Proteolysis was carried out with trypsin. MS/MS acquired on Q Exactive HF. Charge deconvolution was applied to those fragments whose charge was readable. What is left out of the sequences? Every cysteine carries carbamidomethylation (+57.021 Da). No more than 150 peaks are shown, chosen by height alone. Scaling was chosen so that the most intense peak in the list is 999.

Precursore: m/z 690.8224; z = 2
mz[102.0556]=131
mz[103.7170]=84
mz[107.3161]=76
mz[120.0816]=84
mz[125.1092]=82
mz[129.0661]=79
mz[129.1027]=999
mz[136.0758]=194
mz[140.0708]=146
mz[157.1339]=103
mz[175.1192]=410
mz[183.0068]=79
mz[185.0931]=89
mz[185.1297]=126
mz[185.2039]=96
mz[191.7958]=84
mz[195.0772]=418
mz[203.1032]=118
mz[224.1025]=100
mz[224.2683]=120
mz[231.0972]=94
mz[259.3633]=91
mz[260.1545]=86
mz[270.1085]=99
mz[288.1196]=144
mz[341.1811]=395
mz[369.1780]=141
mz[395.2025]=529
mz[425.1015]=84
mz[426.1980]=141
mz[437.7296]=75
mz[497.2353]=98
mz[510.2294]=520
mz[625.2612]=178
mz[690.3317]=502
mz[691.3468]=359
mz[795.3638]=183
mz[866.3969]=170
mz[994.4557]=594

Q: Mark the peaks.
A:
mz,ion
102.06,a1
129.07,GA internal
136.08,imm(Y)
175.12,y1
203.10,a2
231.10,b2
270.11,b3-18
288.12,b3
369.18,b4-18
395.20,y3
426.20,b5-18
497.24,b6-18
510.23,y4
625.26,y5
795.36,y7
866.40,y8
994.46,y10

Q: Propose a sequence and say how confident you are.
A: {"ETGVGAAGLN(+0.98)DYGR": 0.99}

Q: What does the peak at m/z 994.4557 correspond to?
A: m/z: 994.4557 | Ion: y10 | Description: the last 10 residues (GAAGLNDYGR), charge 1+

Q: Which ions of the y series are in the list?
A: y1, y3, y4, y5, y7, y8 and y10.